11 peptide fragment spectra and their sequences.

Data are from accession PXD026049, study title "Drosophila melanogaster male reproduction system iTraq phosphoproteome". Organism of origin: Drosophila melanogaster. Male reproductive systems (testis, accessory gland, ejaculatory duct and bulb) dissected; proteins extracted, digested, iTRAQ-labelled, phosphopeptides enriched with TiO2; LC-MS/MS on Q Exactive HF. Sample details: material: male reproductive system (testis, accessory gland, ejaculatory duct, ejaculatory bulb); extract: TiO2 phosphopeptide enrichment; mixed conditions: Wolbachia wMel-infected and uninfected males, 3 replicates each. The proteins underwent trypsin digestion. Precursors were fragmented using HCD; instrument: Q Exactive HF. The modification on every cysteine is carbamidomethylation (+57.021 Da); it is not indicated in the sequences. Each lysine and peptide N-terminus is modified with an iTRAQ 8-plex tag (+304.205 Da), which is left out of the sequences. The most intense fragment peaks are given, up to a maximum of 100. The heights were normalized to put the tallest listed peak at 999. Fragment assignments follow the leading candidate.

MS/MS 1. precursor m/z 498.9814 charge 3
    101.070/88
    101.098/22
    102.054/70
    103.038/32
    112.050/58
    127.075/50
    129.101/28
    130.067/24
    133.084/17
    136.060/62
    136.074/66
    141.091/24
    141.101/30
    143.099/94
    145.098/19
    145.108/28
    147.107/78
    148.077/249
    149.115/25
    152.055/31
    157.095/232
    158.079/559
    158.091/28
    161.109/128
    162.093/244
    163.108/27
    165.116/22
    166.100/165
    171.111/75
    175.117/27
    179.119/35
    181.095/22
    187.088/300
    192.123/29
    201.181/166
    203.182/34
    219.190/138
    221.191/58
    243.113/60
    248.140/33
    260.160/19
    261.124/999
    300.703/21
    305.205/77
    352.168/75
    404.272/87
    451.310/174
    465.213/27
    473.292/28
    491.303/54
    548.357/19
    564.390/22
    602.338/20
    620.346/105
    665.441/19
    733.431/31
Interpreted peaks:
| m/z | ion |
|---|---|
| 451.310 | y1 |
| 564.390 | y2 |
| 665.441 | y3 |
| 404.272 | b1 |
| 491.303 | b2 |
| 620.346 | b3 |
| 733.431 | b4 |
| 473.292 | b2-H2O |
| 602.338 | b3-H2O |
| 102.054 | imm. E |
Peptide call: VSELPTLK
Certainty: 0.90

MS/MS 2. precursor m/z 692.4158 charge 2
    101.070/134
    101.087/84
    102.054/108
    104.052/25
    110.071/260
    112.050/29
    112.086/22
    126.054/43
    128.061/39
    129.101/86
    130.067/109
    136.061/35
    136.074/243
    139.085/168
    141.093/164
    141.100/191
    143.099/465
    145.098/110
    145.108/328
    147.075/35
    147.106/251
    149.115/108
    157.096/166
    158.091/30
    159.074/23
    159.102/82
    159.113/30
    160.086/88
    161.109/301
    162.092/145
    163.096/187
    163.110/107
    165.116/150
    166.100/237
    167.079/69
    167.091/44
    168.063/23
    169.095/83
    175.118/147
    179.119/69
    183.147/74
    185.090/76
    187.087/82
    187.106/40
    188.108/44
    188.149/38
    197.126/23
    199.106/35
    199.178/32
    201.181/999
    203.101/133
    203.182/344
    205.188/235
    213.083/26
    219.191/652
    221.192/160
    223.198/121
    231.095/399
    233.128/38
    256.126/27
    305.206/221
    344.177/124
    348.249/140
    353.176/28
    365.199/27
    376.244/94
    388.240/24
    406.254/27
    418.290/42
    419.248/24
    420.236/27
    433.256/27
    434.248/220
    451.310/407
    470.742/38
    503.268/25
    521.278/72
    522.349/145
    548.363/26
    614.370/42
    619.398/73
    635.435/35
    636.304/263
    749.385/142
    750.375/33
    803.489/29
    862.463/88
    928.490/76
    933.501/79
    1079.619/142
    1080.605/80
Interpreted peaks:
| m/z | ion |
|---|---|
| 451.310 | y1 |
| 522.349 | y2 |
| 635.435 | y3 |
| 434.248 | b1 |
| 521.278 | b2 |
| 636.304 | b3 |
| 749.385 | b4 |
| 862.463 | b5 |
| 933.501 | b6 |
| 503.268 | b2-H2O |
| 406.254 | a1 |
| 102.054 | imm. E |
| 305.206 | whole tag |
Peptide call: ESDILAK
Certainty: 0.90

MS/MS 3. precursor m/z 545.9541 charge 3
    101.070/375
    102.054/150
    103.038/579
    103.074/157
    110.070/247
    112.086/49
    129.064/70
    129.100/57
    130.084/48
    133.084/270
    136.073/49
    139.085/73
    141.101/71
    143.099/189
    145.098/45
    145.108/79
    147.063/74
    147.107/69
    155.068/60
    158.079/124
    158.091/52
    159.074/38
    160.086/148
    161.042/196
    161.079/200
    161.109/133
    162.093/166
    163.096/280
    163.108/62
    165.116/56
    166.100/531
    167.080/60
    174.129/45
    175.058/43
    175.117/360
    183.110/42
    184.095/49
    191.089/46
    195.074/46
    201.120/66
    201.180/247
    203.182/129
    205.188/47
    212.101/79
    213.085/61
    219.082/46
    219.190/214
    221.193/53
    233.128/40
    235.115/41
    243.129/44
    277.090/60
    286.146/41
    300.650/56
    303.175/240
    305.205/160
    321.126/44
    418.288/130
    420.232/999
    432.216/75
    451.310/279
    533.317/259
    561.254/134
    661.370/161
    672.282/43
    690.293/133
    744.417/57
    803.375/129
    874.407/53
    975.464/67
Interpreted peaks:
| m/z | ion |
|---|---|
| 175.117 | y1 |
| 303.175 | y2 |
| 432.216 | y3 |
| 561.254 | y4 |
| 690.293 | y5 |
| 803.375 | y6 |
| 874.407 | y7 |
| 975.464 | y8 |
| 420.232 | b1 |
| 533.317 | b2 |
| 661.370 | b3 |
| 158.091 | y1-NH3 |
| 286.146 | y2-NH3 |
| 672.282 | y5-H2O |
| 744.417 | b4-H2O |
| 101.070 | imm. Q |
| 102.054 | imm. E |
| 112.086 | imm. R-NH3 |
Peptide call: DIQTALEEEQR
Certainty: 0.99

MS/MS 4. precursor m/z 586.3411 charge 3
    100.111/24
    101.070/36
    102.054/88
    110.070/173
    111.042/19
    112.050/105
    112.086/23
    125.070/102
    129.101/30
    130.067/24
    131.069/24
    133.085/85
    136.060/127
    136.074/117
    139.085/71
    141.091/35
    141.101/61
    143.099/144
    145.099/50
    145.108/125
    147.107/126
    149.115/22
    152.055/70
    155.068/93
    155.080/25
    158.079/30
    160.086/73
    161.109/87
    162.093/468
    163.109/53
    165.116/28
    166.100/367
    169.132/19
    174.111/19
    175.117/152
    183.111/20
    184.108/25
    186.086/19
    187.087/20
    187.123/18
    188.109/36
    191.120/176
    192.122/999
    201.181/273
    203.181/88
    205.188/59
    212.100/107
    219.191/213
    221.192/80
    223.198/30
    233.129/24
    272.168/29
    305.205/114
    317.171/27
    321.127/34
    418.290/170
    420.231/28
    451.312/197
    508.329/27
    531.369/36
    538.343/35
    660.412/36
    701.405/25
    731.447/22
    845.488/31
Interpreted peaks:
| m/z | ion |
|---|---|
| 451.312 | y1 |
| 538.343 | y2 |
| 701.405 | y3 |
| 418.290 | b1 |
| 531.369 | b2 |
| 660.412 | b3 |
| 731.447 | b4 |
| 845.488 | b5 |
| 102.054 | imm. E |
| 136.074 | imm. Y |
Peptide call: LLEANPNYSK
Certainty: 0.90

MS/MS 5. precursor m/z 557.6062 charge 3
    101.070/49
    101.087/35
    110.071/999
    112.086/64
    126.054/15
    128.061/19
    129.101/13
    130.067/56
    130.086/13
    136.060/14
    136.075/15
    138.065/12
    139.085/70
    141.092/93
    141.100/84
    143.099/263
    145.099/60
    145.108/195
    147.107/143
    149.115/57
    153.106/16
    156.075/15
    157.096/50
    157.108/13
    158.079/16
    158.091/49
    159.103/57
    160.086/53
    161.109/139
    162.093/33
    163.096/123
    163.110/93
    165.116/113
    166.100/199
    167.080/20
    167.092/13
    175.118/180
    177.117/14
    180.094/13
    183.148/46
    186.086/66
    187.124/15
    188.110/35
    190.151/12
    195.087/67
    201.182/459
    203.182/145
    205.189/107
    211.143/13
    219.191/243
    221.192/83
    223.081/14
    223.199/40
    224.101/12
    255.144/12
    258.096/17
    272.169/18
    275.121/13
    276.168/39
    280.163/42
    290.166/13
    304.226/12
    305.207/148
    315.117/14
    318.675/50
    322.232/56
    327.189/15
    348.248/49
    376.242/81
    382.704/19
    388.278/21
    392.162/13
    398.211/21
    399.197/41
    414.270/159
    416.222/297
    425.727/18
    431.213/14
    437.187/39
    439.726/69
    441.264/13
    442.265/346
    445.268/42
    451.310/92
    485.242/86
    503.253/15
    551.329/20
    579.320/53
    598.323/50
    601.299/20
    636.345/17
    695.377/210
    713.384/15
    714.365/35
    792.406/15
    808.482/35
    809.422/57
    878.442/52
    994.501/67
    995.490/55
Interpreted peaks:
| m/z | ion |
|---|---|
| 175.118 | y1 |
| 160.086 | y3^2 |
| 416.222 | y4 |
| 442.265 | b1 |
| 579.320 | b2 |
| 290.166 | b2^2 |
| 636.345 | b3 |
| 318.675 | b3^2 |
| 382.704 | b4^2 |
| 878.442 | b5 |
| 439.726 | b5^2 |
| 157.108 | y1-H2O |
| 158.091 | y1-NH3 |
| 398.211 | y4-H2O |
| 399.197 | y4-NH3 |
| 485.242 | y5-H3PO4 |
| 598.323 | y6-H3PO4 |
| 695.377 | y7-H3PO4 |
| 809.422 | y8-H3PO4 |
| 994.501 | y10-H3PO4 |
| 431.213 | b5-NH3^2 |
| 414.270 | a1 |
| 551.329 | a2 |
| 437.187 | int(HGQN) |
| 101.070 | imm. Q |
| 110.071 | imm. H |
| 112.086 | imm. R-NH3 |
| 305.207 | whole tag |
Peptide call: HHGQNPIS[Phospho]PGSR
Certainty: 0.99

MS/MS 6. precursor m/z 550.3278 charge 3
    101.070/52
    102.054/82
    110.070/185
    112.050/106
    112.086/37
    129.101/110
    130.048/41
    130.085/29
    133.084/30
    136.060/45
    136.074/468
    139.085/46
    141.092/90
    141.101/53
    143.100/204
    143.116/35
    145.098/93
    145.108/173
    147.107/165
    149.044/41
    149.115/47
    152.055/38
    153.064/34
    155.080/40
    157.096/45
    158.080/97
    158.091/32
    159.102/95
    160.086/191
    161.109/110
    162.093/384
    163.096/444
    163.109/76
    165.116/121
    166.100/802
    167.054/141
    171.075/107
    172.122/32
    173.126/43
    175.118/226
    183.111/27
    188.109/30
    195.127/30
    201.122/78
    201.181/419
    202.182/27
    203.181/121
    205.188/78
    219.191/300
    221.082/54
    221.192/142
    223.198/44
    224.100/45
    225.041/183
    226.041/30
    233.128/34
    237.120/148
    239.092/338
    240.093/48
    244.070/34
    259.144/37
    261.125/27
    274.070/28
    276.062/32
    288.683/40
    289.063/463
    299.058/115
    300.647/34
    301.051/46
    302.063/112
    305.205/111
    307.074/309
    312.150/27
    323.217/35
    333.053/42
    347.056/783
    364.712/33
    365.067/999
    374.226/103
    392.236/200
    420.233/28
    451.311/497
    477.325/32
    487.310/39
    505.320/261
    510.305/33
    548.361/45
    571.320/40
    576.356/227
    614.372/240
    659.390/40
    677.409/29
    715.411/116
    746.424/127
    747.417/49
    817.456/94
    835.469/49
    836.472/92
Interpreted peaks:
| m/z | ion |
|---|---|
| 451.311 | y1 |
| 614.372 | y2 |
| 715.411 | y3 |
| 392.236 | b1 |
| 505.320 | b2 |
| 576.356 | b3 |
| 835.469 | b6 |
| 487.310 | b2-H2O |
| 659.390 | b4-H2O |
| 746.424 | b5-H2O |
| 817.456 | b6-H2O |
| 477.325 | a2 |
| 548.361 | a3 |
| 136.074 | imm. Y |
| 305.205 | whole tag |
Peptide call: SIATSAVTYK
Certainty: 0.99

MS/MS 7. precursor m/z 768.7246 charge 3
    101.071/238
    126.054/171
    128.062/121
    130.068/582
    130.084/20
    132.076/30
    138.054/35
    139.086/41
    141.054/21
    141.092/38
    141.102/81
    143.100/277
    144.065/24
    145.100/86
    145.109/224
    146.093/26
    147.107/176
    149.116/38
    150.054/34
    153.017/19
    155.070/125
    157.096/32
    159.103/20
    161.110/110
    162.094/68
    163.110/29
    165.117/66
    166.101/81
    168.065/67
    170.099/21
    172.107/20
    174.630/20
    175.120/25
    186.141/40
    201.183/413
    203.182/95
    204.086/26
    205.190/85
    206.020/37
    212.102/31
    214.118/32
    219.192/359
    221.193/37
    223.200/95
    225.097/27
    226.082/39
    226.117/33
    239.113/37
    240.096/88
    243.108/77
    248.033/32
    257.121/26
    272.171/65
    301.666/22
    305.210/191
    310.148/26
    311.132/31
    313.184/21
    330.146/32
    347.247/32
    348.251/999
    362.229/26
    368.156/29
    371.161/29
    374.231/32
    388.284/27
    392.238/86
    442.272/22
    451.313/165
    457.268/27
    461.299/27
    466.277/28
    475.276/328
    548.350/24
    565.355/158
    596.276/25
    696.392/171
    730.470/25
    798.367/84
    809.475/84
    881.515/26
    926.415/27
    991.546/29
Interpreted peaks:
| m/z | ion |
|---|---|
| 451.313 | y1 |
| 565.355 | y2 |
| 696.392 | y3 |
| 809.475 | y4 |
| 392.238 | b1 |
| 798.367 | b4 |
| 926.415 | b5 |
| 991.546 | y6-NH3 |
| 475.276 | b2-H3PO4 |
| 101.071 | imm. Q |
| 305.210 | whole tag |
Peptide call: ST[Phospho]PQQNQQQALMNK
Certainty: 0.98

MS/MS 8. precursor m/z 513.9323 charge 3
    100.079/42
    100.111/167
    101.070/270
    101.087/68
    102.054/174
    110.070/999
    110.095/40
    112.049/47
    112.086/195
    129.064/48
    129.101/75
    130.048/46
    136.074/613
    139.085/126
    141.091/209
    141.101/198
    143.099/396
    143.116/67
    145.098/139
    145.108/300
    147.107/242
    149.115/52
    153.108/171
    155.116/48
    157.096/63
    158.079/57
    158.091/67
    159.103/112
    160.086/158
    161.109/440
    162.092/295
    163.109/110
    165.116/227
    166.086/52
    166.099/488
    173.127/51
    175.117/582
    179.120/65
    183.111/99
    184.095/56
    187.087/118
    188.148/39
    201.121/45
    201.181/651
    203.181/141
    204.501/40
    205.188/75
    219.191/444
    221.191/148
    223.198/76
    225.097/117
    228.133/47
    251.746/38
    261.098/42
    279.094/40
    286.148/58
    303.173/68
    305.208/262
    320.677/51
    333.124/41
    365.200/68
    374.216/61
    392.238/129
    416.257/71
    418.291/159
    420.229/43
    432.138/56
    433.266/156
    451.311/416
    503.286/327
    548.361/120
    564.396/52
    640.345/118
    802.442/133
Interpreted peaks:
| m/z | ion |
|---|---|
| 175.117 | y1 |
| 303.173 | y2 |
| 416.257 | y3 |
| 503.286 | y4 |
| 640.345 | y5 |
| 320.677 | y5^2 |
| 392.238 | b1 |
| 158.091 | y1-NH3 |
| 286.148 | y2-NH3 |
| 802.442 | b5-H3PO4 |
| 101.070 | imm. Q |
| 110.070 | imm. H |
| 112.086 | imm. R-NH3 |
| 305.208 | whole tag |
Peptide call: SLS[Phospho]LDHSIQR
Certainty: 0.98

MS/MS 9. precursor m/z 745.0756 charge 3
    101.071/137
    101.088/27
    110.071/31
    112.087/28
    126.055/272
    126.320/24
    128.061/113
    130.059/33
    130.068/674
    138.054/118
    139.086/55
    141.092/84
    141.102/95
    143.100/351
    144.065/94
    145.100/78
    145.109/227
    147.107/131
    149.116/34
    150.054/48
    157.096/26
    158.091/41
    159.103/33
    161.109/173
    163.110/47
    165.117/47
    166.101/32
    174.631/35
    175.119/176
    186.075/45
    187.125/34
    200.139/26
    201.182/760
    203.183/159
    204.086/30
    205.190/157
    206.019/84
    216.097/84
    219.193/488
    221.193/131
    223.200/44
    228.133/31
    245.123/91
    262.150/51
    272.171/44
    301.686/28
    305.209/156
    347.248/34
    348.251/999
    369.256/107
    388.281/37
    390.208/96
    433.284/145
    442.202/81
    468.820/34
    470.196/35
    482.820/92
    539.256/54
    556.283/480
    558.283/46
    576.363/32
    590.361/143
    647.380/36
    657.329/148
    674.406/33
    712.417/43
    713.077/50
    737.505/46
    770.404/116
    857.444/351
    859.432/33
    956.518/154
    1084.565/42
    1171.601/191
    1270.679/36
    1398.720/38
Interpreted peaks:
| m/z | ion |
|---|---|
| 175.119 | y1 |
| 262.150 | y2 |
| 390.208 | y3 |
| 737.505 | b1 |
| 369.256 | b1^2 |
| 433.284 | b2^2 |
| 482.820 | b3^2 |
| 590.361 | b5^2 |
| 158.091 | y1-NH3 |
| 245.123 | y2-NH3 |
| 556.283 | y5-H3PO4 |
| 657.329 | y6-H3PO4 |
| 770.404 | y7-H3PO4 |
| 857.444 | y8-H3PO4 |
| 956.518 | y9-H3PO4 |
| 1084.565 | y10-H3PO4 |
| 1171.601 | y11-H3PO4 |
| 1270.679 | y12-H3PO4 |
| 1398.720 | y13-H3PO4 |
| 674.406 | b7-H2O^2 |
| 712.417 | parent-H3PO4^3 |
| 101.071 | imm. Q |
| 112.087 | imm. R-NH3 |
| 305.209 | whole tag |
Peptide call: KQVSQVSLTPS[Phospho]QSR
Certainty: 0.90
Not ruled out: KQVSQVSLT[Phospho]PSQSR [0.05]

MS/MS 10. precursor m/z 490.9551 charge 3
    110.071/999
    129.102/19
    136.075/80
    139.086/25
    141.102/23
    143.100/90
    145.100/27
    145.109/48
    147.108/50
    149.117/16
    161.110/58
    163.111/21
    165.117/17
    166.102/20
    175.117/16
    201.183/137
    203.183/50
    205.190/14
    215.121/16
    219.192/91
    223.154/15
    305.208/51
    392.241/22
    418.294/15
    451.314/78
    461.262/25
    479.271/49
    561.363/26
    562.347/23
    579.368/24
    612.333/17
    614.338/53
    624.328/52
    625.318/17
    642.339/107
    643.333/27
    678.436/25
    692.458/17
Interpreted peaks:
| m/z | ion |
|---|---|
| 451.314 | y1 |
| 579.368 | y2 |
| 692.458 | y3 |
| 392.241 | b1 |
| 479.271 | b2 |
| 642.339 | b3 |
| 561.363 | y2-H2O |
| 562.347 | y2-NH3 |
| 461.262 | b2-H2O |
| 624.328 | b3-H2O |
| 614.338 | a3 |
| 110.071 | imm. H |
| 136.075 | imm. Y |
| 305.208 | whole tag |
Peptide call: SSYHIQK
Certainty: 0.95

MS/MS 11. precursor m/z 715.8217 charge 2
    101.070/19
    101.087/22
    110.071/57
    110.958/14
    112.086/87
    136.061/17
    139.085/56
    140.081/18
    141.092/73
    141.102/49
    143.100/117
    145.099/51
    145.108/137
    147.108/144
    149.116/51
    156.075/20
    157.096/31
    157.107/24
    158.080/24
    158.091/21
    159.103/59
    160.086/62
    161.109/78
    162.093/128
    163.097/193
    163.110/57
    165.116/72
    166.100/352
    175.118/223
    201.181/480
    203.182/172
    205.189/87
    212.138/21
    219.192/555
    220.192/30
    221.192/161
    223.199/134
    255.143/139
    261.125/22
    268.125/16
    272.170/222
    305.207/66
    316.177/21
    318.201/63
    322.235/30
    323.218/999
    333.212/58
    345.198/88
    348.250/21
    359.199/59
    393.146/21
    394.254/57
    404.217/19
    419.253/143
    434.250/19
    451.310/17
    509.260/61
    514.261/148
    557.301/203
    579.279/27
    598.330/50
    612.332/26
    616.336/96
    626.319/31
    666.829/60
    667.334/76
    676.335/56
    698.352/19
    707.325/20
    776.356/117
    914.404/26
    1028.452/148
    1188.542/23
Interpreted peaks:
| m/z | ion |
|---|---|
| 175.118 | y1 |
| 272.170 | y2 |
| 359.199 | y3 |
| 557.301 | y5 |
| 419.253 | b1 |
| 579.279 | b2 |
| 157.107 | y1-H2O |
| 158.091 | y1-NH3 |
| 255.143 | y2-NH3 |
| 626.319 | y6-H3PO4 |
| 914.404 | y8-H3PO4 |
| 776.356 | b4-H3PO4 |
| 666.829 | parent-H3PO4^2 |
| 101.070 | imm. Q |
| 112.086 | imm. R-NH3 |
| 667.334 | parent-H3PO4^2 isotope |
Peptide call: NCQS[Phospho]PTSPR
Certainty: 0.99